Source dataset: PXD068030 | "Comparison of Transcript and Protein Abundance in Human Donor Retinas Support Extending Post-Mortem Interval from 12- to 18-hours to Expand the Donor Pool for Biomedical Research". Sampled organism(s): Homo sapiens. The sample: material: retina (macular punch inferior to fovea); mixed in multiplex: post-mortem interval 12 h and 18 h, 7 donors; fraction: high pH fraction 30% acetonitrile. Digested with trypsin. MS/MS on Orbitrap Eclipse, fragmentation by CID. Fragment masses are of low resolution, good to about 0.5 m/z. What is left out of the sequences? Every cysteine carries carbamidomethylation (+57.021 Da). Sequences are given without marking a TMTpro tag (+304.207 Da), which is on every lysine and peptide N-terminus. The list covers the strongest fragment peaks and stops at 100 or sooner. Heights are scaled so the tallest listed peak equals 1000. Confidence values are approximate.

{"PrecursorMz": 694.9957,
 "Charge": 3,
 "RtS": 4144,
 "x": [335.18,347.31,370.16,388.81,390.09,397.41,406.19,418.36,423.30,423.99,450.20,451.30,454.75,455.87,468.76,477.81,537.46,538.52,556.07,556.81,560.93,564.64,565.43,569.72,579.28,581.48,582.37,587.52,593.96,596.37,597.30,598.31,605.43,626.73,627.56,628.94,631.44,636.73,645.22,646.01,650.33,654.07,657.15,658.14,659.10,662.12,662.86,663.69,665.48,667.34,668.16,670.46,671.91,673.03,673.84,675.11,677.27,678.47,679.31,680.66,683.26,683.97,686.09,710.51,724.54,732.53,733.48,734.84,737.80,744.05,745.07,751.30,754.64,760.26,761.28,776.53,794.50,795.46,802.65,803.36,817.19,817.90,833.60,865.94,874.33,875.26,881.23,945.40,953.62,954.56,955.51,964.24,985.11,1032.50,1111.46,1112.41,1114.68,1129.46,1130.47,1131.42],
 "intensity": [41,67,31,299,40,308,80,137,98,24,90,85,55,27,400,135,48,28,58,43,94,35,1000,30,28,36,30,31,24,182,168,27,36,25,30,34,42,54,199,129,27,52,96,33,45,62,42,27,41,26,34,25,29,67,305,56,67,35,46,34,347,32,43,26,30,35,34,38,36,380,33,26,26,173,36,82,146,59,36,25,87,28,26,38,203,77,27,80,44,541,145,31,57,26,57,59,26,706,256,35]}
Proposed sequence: IFQTCPSANYFDCR (prob. 0.99)
PTMs: only the fixed ones | Formula: C85[13C]7H136N22[15N]2O27S2 | Precursor mass error: +1.4 ppm | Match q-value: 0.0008 | Observed mass: 2081.965 Da | Stretches of unproven order: F2-T4, C13-R14
Identified fragments: 335.18 -> y2; 418.36 -> b1; 450.20 -> y3; 477.81 -> b5²⁺; 560.93 -> b7-H2O²⁺; 565.43 -> b2 or y9²⁺; 579.28 -> y4-H2O; 596.37 -> b8-H2O²⁺; 597.30 -> y4; 598.31 -> y4 iso1; 645.22 -> y10²⁺; 665.48 -> a3; 744.05 -> b10²⁺; 760.26 -> y5; 761.28 -> y5 iso1; 776.53 -> b4-H2O; 794.50 -> b4; 795.46 -> b4 iso1; 874.33 -> y6; 875.26 -> y6 iso1; 945.40 -> y7; 954.56 -> b5; 955.51 -> b5 iso1; 1032.50 -> y8; 1129.46 -> y9; 1130.47 -> y9 iso1